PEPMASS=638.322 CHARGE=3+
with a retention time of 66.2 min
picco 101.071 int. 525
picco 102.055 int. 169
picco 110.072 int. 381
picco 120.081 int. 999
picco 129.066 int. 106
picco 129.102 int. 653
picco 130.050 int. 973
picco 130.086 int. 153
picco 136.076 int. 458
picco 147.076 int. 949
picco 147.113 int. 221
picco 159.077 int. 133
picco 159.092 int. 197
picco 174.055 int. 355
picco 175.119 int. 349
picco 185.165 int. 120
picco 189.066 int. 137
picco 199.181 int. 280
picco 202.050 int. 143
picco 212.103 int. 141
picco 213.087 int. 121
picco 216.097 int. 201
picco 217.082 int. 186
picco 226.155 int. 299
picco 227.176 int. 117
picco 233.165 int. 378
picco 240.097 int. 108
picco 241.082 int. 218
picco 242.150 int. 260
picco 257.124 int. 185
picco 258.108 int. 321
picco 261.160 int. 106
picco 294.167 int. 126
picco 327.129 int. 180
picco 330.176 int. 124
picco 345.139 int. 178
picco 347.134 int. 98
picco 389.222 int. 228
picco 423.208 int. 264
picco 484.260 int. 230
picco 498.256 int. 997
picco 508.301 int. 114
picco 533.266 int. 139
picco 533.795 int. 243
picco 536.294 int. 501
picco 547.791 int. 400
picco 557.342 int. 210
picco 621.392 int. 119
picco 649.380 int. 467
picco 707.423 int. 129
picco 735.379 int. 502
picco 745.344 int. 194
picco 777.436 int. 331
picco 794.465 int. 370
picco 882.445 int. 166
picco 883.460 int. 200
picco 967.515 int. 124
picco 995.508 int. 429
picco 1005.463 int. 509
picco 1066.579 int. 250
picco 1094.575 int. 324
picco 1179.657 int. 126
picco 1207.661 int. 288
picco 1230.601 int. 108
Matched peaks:
101.071 imm Q
102.055 imm E
110.072 imm H
129.066 y1-H2O+
130.050 y1-NH3+
147.076 y1+
159.092 imm W
257.124 y2-H2O+
258.108 y2-NH3+
294.167 b2+
345.139 y3-NH3+
389.222 b6++
423.208 b3+
498.256 b7++
508.301 a4+
536.294 b4+
547.791 b8++
649.380 b5+
777.436 b6+
967.515 a7+
995.508 b7+
1066.579 a8+
1094.575 b8+
1179.657 a9+
1207.661 b9+
Match: RHEILQW(+31.99)VLQTDSQQ
Certainty: 90%
Formula: C82H129N25O28 | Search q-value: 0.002 | Residues the ladder does not order: R1-H2, Q10-Q14

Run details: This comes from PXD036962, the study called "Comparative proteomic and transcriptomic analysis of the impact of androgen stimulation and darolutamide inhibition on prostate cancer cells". Source organism: Homo sapiens. Recorded for this sample: strain: VCaP; material: prostate cancer cell line. The enzyme used for digestion was trypsin. Instrument = Q Exactive Plus; fragmentation = HCD.